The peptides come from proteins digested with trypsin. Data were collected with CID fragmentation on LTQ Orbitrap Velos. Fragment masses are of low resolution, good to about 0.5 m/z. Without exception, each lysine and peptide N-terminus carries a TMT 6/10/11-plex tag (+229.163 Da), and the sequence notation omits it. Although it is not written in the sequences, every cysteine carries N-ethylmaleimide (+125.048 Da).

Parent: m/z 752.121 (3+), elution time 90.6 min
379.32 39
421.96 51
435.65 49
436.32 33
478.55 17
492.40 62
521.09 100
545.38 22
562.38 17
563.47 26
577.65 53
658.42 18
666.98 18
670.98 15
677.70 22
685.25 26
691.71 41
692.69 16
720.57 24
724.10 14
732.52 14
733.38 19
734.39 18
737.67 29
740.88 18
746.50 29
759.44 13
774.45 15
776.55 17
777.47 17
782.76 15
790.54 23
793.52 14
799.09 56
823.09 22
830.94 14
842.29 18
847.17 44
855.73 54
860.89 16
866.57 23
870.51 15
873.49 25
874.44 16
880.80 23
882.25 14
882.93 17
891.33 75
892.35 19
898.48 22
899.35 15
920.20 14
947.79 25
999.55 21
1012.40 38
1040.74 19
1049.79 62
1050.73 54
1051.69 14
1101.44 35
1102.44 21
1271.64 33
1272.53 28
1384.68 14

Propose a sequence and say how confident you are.
#1 KLGILGLCNTLAIEGR, firm, 99%

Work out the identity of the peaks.
379.32 b3++, 492.40 b5++, 521.09 b6++, 545.38 y5, 577.65 b7++, 658.42 y6, 691.71 b8++, 746.50 prec-H2O+++, 759.44 y7, 799.09 b10++, 855.73 b11++, 870.51 b4, 873.49 y8, 874.44 y8 13C, 882.25 b12-H2O++, 891.33 b12++, 947.79 b13++, 1012.40 b14++, 1040.74 b6 or b15++, 1101.44 y9, 1102.44 y9 13C, 1271.64 y11, 1272.53 y11 13C, 1384.68 y12

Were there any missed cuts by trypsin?
Yes, 1: after K1.

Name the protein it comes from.
Peroxisomal multifunctional enzyme type 2 (Hsd17b4, P51660), residues 168 to 183.

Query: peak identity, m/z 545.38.
The signal at m/z 545.38 corresponds to y5, namely the last 5 residues (AIEGR), charge 1+.